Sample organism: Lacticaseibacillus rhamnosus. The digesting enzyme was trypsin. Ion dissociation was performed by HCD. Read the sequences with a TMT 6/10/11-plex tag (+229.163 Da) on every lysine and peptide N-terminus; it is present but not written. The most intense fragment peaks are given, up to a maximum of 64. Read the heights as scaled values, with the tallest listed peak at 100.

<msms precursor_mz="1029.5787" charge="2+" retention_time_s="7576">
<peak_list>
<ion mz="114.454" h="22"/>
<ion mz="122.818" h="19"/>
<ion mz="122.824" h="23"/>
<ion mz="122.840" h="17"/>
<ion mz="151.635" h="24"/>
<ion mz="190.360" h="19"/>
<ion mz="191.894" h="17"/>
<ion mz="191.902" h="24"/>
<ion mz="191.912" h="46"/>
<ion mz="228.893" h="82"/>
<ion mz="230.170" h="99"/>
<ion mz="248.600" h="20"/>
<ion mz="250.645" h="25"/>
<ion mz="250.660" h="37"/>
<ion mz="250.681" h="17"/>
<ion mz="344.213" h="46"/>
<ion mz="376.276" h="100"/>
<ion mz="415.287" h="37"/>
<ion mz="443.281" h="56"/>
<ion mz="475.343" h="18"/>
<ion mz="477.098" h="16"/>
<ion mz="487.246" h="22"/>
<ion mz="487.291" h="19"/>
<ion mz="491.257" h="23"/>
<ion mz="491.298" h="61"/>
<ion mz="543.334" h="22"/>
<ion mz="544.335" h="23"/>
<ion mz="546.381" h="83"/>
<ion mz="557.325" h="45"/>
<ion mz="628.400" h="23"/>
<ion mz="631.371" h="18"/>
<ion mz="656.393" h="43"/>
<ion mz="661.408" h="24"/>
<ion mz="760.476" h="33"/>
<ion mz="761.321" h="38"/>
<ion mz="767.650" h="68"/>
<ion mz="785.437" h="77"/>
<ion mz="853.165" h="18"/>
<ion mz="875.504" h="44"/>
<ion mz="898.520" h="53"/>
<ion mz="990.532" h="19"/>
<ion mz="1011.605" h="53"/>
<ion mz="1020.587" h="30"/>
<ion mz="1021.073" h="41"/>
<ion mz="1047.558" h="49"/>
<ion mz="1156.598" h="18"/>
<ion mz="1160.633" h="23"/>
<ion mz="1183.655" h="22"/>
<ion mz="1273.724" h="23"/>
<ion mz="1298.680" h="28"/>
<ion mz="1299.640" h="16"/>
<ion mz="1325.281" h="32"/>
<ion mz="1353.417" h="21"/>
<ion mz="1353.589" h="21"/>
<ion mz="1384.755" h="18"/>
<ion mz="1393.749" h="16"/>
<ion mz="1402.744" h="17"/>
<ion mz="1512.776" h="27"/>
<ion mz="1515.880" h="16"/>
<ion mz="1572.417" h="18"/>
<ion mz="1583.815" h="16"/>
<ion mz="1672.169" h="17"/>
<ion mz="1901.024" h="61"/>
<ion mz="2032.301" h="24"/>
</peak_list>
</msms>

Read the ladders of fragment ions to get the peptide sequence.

Given a precursor m/z of 1029.5787 and a charge of 2+, the neutral mass equals 2057.143 Da.

The y series is read from the C-terminus and starts from water plus a proton (19.018):
y1 376.276: +357.258 = K(+229.16)
y2 475.343: +99.067 = V
y3 546.381: +71.038 = A
y4 661.408: +115.027 = D
y5 760.476: +99.068 = V
y6 875.504: +115.028 = D
y7 990.532: +115.028 = D
y8 1047.558: +57.026 = G
y9 1160.633: +113.075 = L/I
y10 1273.724: +113.091 = L/I
MH+ - last y ion: 784.43 = a stretch of undetermined residues

b ions read from the N-terminal end; the starting point is a proton (1.007):
b1 344.213: +343.206 = N with the terminal +229.16
b2 443.281: +99.068 = V
b3 557.325: +114.044 = N
b4 656.393: +99.068 = V
b5 785.437: +129.044 = E
b6 898.520: +113.083 = L/I
b7 1011.605: +113.085 = L/I
b9 1183.655: +172.050 = tentatively D + G, order unknown
b10 1298.680: +115.025 = D
b12 1512.776: +214.096 = tentatively D + V, order unknown
b13 1583.815: +71.039 = A
Interval from the last b ion to the full peptide (MH+ less H2O): 456.32 = tentatively K(+229.16) + V, order unknown

We match the spectrum to NVNVELLGDDVDAVK, calculated mass 2057.141 Da. The steps do not tell L from I, so the letters chosen there are not shown by the ladders.

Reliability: almost certain, 99%
Peak identities: 230.17: tag ion, 344.21: b1, 376.28: y1, 415.29: a2, 443.28: b2, 475.34: y2, 546.38: y3, 557.33: b3, 628.40: a4, 656.39: b4, 661.41: y4, 760.48: y5, 785.44: b5, 875.50: y6, 898.52: b6, 990.53: y7, 1011.61: b7, 1021.07: prec-NH3²⁺, 1047.56: y8, 1160.63: y9, 1183.66: b9, 1273.72: y10, 1298.68: b10, 1384.76: y11-H2O, 1512.78: b12, 1583.82: b13